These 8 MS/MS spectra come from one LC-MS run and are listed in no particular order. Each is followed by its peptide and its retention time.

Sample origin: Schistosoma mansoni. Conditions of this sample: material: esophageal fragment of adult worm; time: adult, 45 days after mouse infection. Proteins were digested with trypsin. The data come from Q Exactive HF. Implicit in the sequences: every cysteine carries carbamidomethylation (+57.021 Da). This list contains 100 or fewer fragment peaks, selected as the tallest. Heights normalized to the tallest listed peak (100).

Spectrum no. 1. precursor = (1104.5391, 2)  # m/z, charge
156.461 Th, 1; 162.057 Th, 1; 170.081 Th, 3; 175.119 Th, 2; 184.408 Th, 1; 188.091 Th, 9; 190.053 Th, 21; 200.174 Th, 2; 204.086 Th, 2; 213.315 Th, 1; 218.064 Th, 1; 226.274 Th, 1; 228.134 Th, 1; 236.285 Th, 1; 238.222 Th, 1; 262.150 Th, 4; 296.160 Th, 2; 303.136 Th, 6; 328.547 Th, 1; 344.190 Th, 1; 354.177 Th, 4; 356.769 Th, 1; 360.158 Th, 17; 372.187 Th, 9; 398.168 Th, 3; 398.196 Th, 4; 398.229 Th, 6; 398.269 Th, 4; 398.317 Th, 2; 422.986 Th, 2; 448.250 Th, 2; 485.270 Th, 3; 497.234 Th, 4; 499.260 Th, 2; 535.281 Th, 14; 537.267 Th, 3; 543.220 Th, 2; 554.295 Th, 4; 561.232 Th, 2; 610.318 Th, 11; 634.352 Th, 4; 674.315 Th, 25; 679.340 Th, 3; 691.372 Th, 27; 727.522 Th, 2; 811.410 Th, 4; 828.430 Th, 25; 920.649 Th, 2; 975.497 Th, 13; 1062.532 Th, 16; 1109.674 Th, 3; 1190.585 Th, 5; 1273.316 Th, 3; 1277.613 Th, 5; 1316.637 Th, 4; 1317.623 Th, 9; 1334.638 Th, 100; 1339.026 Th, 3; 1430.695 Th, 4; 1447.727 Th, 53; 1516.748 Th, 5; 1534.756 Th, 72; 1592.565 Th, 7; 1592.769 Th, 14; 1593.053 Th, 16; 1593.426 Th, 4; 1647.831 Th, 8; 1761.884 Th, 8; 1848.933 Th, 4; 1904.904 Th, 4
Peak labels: {"1334.638": "y13", "1534.756": "y15", "1447.727": "y14", "691.372": "y7", "828.430": "y8", "674.315": "b6", "190.053": "b1", "360.158": "b3", "1062.532": "y10", "535.281": "y5", "975.497": "y9", "610.318": "b6-CH4SO", "372.187": "int LGSN", "1317.623": "y13-NH3", "1761.884": "y17", "1647.831": "y16", "303.136": "b2", "1277.613": "y12", "1190.585": "y11", "1516.748": "y15-H2O", "497.234": "b5-CH4SO", "634.352": "y6", "1316.637": "y13-H2O", "1430.695": "y14-NH3", "262.150": "y2", "811.410": "y8-NH3", "561.232": "b5", "296.160": "b3-CH4SO", "543.220": "b5-H2O", "448.250": "y4", "175.119": "y1", "344.190": "y3-NH3", "228.134": "int NL", "162.057": "a1"}
Sequence: [Acetyl]-M[Oxidation]LGSNLSIGSQSFHGVSSVSR
How sure: 99%
Eluted at 58.9 min

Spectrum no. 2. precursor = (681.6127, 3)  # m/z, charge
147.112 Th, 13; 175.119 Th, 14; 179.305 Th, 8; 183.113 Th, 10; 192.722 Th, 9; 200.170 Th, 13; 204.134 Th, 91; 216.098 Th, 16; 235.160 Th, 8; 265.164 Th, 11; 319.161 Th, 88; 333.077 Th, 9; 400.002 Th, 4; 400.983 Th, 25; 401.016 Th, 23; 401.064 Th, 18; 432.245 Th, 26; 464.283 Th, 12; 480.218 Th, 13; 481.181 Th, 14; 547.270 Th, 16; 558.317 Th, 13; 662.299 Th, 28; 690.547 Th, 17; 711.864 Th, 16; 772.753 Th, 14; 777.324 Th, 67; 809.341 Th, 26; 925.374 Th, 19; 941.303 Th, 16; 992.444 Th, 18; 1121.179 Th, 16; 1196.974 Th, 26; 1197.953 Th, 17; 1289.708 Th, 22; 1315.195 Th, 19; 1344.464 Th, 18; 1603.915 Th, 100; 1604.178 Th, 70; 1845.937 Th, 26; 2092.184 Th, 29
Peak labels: {"204.134": "y2", "319.161": "y3", "777.324": "y7", "662.299": "y6", "432.245": "y4", "547.270": "y5", "216.098": "b2", "481.181": "int NNDH", "480.218": "int DHNI", "147.112": "y1"}
Sequence: TNNDHNIDNNNDDDIDGK
How sure: 99%
Eluted at 23.5 min

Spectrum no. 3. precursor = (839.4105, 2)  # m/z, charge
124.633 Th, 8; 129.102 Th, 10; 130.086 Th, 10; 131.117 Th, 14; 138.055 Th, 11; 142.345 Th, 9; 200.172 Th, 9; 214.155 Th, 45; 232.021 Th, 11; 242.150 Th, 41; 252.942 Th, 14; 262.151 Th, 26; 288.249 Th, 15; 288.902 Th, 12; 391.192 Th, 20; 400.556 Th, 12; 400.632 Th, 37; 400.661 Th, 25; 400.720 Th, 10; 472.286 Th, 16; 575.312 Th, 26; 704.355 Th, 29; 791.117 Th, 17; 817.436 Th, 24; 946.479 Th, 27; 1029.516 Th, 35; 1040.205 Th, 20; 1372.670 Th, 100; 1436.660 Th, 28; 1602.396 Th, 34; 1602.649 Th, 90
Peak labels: {"1372.670": "y12-CH4SO", "214.155": "a2", "242.150": "b2", "1029.516": "y9-CH4SO", "704.355": "y6", "1436.660": "y12", "946.479": "y8", "575.312": "y5", "262.151": "y2", "817.436": "y7", "391.192": "y3"}
Sequence: IQSQQM[Oxidation]ELEALESR
How sure: 99%
Eluted at 45.5 min

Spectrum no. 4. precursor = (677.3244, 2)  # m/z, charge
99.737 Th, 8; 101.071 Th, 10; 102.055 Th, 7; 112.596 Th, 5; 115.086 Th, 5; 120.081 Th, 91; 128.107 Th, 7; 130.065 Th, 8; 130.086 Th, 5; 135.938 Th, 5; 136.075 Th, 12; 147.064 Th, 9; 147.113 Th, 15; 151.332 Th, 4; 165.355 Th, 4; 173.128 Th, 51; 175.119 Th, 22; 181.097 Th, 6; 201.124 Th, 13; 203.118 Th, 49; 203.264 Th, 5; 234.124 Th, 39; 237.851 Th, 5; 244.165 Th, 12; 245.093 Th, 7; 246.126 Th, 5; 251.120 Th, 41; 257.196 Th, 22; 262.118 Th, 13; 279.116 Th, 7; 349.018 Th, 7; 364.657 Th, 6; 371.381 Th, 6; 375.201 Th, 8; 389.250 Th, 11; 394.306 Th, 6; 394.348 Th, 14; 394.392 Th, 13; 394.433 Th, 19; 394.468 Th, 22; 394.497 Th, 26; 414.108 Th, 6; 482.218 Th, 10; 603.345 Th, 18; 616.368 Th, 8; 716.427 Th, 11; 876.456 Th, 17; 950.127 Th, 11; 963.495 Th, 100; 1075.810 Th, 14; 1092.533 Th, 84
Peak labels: {"963.495": "y8", "120.081": "imm F", "1092.533": "y9", "234.124": "a2", "175.119": "y1", "603.345": "y5", "876.456": "y7", "262.118": "b2", "716.427": "y6", "389.250": "y3", "245.093": "b2-NH3", "102.055": "imm E"}
Sequence: NFESCLVDTIR
How sure: 99%
Eluted at 59.4 min

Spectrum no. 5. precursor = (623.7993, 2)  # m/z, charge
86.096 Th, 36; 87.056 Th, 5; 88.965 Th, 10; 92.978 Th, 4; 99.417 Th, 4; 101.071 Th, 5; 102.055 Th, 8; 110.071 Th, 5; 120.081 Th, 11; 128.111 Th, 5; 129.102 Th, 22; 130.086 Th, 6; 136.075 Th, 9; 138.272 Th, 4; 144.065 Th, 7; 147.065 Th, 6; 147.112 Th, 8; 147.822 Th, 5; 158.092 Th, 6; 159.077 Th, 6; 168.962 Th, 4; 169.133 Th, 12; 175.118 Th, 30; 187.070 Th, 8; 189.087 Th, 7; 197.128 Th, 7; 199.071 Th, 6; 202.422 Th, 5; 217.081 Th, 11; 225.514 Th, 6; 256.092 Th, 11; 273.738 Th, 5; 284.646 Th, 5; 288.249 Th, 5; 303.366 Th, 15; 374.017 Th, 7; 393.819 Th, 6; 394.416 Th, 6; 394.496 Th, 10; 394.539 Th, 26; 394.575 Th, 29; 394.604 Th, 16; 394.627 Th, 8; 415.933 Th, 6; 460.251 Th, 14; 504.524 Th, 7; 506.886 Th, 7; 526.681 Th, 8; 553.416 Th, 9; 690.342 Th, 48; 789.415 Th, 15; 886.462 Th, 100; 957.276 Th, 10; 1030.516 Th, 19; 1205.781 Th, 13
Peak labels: {"886.462": "y8", "690.342": "y6", "175.118": "y1", "1030.516": "y10", "789.415": "y7", "460.251": "y4", "217.081": "b2", "256.092": "b3-H2O", "102.055": "imm E", "189.087": "a2", "158.092": "y1-NH3", "199.071": "b2-H2O"}
Sequence: DTGSPVTEAVDR
How sure: 99%
Eluted at 36.1 min

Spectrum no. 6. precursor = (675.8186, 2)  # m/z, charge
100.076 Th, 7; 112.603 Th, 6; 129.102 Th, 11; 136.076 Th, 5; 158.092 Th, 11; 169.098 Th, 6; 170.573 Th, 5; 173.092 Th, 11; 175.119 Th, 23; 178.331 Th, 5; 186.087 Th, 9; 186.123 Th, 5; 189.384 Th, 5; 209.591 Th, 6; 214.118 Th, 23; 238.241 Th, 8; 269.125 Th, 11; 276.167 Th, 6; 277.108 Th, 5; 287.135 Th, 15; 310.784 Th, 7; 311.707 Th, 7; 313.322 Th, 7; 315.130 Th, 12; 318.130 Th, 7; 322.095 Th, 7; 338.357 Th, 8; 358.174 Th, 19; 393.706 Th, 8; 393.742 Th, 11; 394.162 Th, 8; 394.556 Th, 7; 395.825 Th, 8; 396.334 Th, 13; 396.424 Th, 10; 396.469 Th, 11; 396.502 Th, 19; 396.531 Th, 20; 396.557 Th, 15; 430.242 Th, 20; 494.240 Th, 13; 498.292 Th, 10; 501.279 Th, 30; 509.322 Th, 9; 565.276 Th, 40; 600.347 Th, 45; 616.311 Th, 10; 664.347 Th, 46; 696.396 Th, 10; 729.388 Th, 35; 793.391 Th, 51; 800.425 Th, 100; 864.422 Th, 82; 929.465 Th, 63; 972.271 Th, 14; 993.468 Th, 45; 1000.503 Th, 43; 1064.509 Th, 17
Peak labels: {"800.425": "y8-CH4SO", "864.422": "y8", "929.465": "y9-CH4SO", "793.391": "y7", "664.347": "y6", "600.347": "y6-CH4SO", "993.468": "y9", "1000.503": "y10-CH4SO", "565.276": "y5", "729.388": "y7-CH4SO", "501.279": "y5-CH4SO", "175.119": "y1", "430.242": "y4-CH4SO", "358.174": "b4", "1064.509": "y10", "287.135": "b3", "494.240": "y4", "315.130": "int NAE", "158.092": "y1-NH3", "173.092": "b2", "269.125": "b3-H2O", "276.167": "y2"}
Sequence: ATNAEAEVAAM[Oxidation]TR
How sure: 99%
Eluted at 29.7 min

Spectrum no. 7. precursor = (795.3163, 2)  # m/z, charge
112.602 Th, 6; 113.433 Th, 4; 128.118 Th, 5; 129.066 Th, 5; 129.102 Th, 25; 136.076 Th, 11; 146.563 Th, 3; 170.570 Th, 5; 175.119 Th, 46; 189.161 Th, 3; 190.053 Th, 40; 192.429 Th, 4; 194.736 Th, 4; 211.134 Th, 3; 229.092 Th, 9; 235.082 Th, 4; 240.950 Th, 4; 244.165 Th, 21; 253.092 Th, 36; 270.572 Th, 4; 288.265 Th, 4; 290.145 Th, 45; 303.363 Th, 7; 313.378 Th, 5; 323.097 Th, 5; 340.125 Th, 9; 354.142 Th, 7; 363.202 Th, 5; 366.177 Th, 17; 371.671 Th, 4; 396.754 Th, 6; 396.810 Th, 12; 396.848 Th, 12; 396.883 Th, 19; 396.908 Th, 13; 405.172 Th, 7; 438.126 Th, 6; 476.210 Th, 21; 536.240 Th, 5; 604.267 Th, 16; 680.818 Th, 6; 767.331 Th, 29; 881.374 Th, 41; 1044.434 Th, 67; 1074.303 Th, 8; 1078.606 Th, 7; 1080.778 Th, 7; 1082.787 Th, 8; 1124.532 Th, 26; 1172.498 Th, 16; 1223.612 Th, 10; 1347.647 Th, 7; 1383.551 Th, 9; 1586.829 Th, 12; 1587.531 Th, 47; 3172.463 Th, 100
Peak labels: {"1044.434": "y8", "175.119": "y1", "290.145": "y2", "881.374": "y7", "190.053": "b1", "767.331": "y6", "476.210": "y4", "604.267": "y5", "1172.498": "y9", "136.076": "imm Y", "229.092": "int NN", "1383.551": "y11-NH3", "405.172": "y3", "354.142": "b3-CH4SO"}
Sequence: [Acetyl]-M[Oxidation]NNQYNYQADDR
How sure: 99%
Eluted at 36.4 min

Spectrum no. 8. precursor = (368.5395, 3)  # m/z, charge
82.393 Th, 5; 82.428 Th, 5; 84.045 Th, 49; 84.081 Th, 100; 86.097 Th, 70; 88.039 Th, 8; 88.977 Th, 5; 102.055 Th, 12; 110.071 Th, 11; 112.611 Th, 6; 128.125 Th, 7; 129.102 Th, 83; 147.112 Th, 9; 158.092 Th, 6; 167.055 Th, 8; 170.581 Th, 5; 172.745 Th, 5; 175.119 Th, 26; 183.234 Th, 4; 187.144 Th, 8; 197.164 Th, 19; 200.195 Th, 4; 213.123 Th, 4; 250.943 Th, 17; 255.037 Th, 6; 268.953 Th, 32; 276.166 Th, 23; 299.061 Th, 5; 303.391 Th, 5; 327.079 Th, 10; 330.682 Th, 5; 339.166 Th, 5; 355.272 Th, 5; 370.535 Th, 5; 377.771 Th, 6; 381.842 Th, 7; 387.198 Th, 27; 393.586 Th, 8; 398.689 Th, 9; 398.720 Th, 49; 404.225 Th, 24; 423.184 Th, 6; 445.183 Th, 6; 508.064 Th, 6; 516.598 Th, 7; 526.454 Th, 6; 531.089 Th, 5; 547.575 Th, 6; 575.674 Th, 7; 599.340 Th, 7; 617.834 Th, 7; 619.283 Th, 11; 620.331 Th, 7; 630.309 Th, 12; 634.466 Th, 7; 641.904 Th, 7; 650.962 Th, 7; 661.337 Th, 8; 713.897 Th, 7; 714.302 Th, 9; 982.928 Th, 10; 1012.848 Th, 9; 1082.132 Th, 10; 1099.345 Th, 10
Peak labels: {"84.081": "imm K-NH3", "86.097": "imm L/I", "84.045": "imm E-H2O", "387.198": "y3-NH3", "175.119": "y1", "404.225": "y3", "276.166": "y2", "102.055": "imm E", "88.039": "imm D", "599.340": "b5", "158.092": "y1-NH3", "355.272": "b3"}
Sequence: KILEDTQTR
How sure: 99%
Eluted at 22.6 min